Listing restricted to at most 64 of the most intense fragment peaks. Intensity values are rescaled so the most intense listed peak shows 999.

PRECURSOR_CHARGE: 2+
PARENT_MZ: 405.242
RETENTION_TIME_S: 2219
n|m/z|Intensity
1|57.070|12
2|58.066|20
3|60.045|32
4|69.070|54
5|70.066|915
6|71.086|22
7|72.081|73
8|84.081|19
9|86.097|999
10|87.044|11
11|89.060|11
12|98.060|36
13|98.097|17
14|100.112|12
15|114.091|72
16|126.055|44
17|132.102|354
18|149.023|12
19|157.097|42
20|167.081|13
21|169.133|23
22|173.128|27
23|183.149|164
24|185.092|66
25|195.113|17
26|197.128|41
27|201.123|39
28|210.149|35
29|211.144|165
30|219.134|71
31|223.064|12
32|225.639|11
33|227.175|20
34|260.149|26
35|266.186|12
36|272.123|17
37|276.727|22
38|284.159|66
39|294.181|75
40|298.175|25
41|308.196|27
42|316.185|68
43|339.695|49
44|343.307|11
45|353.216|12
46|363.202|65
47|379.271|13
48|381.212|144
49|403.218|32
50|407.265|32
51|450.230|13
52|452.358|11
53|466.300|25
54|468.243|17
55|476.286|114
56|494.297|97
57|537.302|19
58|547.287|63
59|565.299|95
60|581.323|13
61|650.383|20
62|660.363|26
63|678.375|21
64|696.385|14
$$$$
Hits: {"IPPVSPSI": "high, 95%"}
Mods: none; Formula: C38H64N8O11; Calculated monoisotopic mass: 808.4695 Da; Explained intensity: 85%
Fragment annotation: 60.045 [imm S], 70.066 [imm P], 72.081 [imm V], 86.097 [imm L/I], 114.091 [y(1)-18], 132.102 [y(1)], 157.097 [SP-28 internal], 167.081 [SP-18 internal], 169.133 [PV-28 internal], 183.149 [a(2)], 185.092 [SP internal], 195.113 [PP internal], 197.128 [PV internal], 201.123 [y(2)-18], 211.144 [b(2)], 219.134 [y(2)], 272.123 [SPS internal], 284.159 [PVS internal], 294.181 [PPV internal], 298.175 [y(3)-18], 308.196 [b(3)], 316.185 [y(3)], 379.271 [a(4)], 381.212 [PPVS internal], 403.218 [y(4)], 407.265 [b(4)], 466.300 [a(5)], 468.243 [PVSPS internal], 476.286 [b(5)-18], 494.297 [b(5)], 565.299 [PPVSPS internal], 581.323 [y(6)-18], 650.383 [a(7)], 678.375 [b(7)], 696.385 [y(7)]

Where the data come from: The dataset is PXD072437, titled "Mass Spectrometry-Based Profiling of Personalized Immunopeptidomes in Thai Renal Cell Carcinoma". The sample under study is from Homo sapiens. Recorded for this sample: material: kidney tumour tissue; clinical group: renal cell carcinoma; extract: HLA class I immunopeptides (W6/32 immunoprecipitation); fraction: 3. The peptides were analyzed without enzymatic digestion. What were the spectra measured on? Q Exactive HF.